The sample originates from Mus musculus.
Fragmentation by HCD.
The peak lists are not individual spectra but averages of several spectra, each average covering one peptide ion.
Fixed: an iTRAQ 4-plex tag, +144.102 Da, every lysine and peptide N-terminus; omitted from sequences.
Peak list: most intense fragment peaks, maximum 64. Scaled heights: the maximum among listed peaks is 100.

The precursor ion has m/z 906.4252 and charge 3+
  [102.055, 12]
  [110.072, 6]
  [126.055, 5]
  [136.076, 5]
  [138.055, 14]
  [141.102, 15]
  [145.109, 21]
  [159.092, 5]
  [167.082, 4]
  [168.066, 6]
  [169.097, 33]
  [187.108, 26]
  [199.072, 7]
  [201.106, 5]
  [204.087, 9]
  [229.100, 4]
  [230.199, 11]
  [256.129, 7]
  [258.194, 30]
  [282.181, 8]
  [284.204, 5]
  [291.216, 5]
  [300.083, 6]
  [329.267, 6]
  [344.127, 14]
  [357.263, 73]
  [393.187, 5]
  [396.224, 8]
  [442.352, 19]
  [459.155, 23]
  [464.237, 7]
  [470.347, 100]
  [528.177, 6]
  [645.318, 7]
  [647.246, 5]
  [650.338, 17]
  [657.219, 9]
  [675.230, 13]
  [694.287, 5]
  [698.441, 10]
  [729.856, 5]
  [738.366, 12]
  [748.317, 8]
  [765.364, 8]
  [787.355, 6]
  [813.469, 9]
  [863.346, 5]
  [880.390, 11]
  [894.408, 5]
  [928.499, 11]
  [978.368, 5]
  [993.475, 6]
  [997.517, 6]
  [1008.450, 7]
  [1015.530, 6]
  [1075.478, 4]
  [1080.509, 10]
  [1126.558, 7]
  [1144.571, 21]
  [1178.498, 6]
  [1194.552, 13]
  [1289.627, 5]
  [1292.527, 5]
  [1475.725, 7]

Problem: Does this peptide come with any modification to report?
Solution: Yes. Modification list: phosphorylation on S21.

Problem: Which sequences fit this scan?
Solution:
  LVLPMDDSEPALNSLDDTRHS[Phospho]PA | very strong

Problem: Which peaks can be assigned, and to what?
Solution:
  102.055 immonium E
  110.072 immonium H
  145.109 tag ion
  169.097 y2-H2O
  187.108 y2
  201.106 int. PM-CO
  229.100 int. PM
  230.199 a1
  256.129 y3-H3PO4
  258.194 b1
  282.181 int. PAL
  329.267 a2
  344.127 int. PMD
  357.263 b2
  393.187 y4-H3PO4
  396.224 int. PALN
  442.352 a3
  459.155 int. PMDD
  470.347 b3
  650.338 y6-H3PO4
  675.230 int. PMDDSE
  698.441 b5
  738.366 y14-H3PO4++
  748.317 y6
  765.364 y7-H3PO4
  787.355 y14++
  813.469 b6
  863.346 y7
  880.390 y8-H3PO4
  928.499 b7
  978.368 y8
  993.475 y9-H3PO4
  997.517 b8-H2O
  1015.530 b8
  1075.478 y20-H3PO4++
  1080.509 y10-H3PO4
  1126.558 b9-H2O
  1144.571 b9
  1178.498 y10
  1194.552 y11-H3PO4
  1292.527 y11
  1475.725 y14-H3PO4

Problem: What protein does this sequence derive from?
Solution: Sodium/hydrogen exchanger 6 (Slc9a6, A1L3P4), residues 680 to 702.